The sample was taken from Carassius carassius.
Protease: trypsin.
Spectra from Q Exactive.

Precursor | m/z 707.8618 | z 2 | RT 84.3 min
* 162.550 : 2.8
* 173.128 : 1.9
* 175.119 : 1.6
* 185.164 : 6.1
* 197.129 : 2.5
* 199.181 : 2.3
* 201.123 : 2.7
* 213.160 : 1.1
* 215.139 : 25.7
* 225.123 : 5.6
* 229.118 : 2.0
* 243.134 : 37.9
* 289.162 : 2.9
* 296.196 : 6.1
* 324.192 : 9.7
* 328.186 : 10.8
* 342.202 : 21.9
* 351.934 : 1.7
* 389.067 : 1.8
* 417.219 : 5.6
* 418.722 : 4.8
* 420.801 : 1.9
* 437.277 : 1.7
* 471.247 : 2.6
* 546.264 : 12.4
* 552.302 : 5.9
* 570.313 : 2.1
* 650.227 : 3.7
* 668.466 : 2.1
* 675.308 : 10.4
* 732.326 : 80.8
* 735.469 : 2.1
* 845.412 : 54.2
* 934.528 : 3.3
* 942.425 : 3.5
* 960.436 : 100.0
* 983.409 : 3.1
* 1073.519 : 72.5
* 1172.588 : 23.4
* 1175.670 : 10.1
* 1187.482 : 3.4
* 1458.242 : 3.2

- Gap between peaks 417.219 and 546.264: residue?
  It works out to 129.045, which fits glutamate (E) (residue mass 129.043).

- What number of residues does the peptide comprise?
  13 residues long.

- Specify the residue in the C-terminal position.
  R, that is, arginine.

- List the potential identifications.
  ELVIDLGEEQGGR
Confidence in the match: 0.99
Could also be: n/a

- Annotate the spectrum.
  y9 960.436; y7 732.326; y10 1073.519; y8 845.412; b2 243.134; a2 215.139; y11 1172.588; b3 342.202; y5 546.264; internal VID 328.186; y6 675.308; b3-H2O 324.192; internal LV-CO 185.164; b5-H2O 552.302; b2-H2O 225.123; y4 417.219; y9-H2O 942.425; y3 289.162; internal ID-CO 201.123; b5 570.313; internal ID 229.118; b4-H2O 437.277; y1 175.119; internal LV 213.160

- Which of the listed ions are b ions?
  b2, b3 and b5.